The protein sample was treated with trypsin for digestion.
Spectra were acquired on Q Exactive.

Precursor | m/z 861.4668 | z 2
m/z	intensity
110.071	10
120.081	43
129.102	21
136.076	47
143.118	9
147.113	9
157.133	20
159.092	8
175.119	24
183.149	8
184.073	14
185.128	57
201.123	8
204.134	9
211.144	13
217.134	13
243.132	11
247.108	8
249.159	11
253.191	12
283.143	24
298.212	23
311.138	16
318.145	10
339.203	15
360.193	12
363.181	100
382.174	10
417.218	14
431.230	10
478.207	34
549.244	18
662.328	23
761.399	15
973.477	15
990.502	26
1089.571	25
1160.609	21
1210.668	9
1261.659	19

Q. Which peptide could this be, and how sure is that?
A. LALYTAVQTVLAN(+0.98)GMR [very high, 99%]

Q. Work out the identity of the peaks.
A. 136.08 immonium Y, 157.13 a2, 175.12 y1, 185.13 b2, 201.12 int TV, 298.21 b3, 363.18 y3, 478.21 y4, 549.24 y5, 662.33 y6, 761.40 y7, 973.48 y9-NH3, 990.50 y9, 1089.57 y10, 1160.61 y11, 1261.66 y12

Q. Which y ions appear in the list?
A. y1, y3, y4, y5, y6, y7, y9, y10, y11 and y12.